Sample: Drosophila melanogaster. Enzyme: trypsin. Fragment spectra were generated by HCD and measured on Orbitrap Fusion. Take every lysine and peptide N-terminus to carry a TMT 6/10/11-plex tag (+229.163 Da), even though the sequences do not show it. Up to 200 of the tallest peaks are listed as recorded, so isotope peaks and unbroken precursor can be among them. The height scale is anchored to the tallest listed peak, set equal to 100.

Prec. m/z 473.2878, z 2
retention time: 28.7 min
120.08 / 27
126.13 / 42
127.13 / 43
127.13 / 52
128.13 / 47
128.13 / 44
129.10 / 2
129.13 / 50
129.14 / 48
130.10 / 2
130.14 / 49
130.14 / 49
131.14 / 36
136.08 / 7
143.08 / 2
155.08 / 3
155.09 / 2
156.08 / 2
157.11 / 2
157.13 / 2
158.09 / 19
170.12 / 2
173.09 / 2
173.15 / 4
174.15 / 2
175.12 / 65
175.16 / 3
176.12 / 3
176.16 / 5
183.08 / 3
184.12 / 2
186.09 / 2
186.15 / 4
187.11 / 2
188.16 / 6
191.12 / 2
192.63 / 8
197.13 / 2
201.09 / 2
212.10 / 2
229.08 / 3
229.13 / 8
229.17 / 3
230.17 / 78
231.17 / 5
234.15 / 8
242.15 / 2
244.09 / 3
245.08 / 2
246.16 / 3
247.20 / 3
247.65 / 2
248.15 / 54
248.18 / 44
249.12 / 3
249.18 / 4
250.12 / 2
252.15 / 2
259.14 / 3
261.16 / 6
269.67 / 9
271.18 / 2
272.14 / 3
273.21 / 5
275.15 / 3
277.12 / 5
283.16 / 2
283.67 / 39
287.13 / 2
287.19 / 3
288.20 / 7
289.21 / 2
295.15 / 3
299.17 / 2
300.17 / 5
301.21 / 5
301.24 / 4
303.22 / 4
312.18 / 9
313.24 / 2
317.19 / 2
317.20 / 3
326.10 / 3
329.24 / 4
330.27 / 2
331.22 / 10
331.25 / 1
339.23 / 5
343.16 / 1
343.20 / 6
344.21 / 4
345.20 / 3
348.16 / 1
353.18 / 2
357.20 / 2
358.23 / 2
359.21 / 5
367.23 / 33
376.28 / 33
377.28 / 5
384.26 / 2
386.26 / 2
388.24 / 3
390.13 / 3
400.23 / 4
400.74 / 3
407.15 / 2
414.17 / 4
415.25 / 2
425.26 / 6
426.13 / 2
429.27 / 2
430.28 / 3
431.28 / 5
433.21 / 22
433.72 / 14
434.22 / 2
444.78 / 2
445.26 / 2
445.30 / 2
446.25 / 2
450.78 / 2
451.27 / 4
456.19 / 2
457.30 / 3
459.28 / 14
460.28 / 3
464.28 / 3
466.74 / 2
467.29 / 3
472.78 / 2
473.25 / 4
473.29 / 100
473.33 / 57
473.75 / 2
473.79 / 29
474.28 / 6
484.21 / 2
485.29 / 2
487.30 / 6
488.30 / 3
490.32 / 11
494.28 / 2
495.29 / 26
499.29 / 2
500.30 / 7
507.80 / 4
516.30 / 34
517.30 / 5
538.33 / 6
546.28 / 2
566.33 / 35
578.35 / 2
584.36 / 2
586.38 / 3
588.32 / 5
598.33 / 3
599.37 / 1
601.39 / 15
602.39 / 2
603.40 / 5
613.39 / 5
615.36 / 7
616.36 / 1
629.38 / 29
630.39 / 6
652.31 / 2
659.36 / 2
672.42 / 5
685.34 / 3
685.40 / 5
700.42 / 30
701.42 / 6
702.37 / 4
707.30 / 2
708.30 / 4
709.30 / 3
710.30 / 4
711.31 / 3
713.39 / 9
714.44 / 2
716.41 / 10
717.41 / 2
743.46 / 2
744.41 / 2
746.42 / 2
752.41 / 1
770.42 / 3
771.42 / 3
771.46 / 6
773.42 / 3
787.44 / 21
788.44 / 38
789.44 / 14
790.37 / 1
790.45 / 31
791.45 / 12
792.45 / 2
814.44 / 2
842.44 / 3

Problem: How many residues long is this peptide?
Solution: Peptide length = 7 residues.

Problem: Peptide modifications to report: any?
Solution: No modification to report.

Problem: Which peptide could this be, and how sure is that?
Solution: TQGLAAR
Estimated confidence: very high, 98%

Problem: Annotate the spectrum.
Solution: y1 (175.12) | y2 (246.16) | y3 (317.19) | y4 (430.28) | y5 (487.30) | y6 (615.36) | b1 (331.22) | b2 (459.28) | b3 (516.30) | b4 (629.38) | b5 (700.42) | b6 (771.46) | y1-H2O (157.11) | y1-NH3 (158.09) | y2-NH3 (229.13) | y3-NH3 (300.17) | y6-NH3 (598.33) | a1 (303.22) | a2 (431.28) | a4 (601.39) | a5 (672.42) | a6 (743.46) | precursor-H2O++ (464.28) | precursor++ (473.29) | int. GLA (242.15) | int. QGL (299.17) | intact tag (230.17) | reporter (126.13) | reporter (127.13) | reporter (127.13) | reporter (128.13) | reporter (128.13) | reporter (129.13) | reporter (129.14) | reporter (130.14) | reporter (130.14) | reporter (131.14) | y1 13C (176.12) | intact tag 13C (231.17) | b2 13C (460.28) | precursor++ 13C (473.79) | y5 13C (488.30) | b3 13C (517.30) | a4 13C (602.39) | y6 13C (616.36) | b4 13C (630.39) | b5 13C (701.42)

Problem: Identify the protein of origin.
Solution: Probable arginine--tRNA ligase, cytoplasmic (ArgRS, Q9VXN4), residues 18 to 24.

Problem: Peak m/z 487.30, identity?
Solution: m/z 487.30 is assigned as y5, that is, the last 5 residues (GLAAR), charge 1+.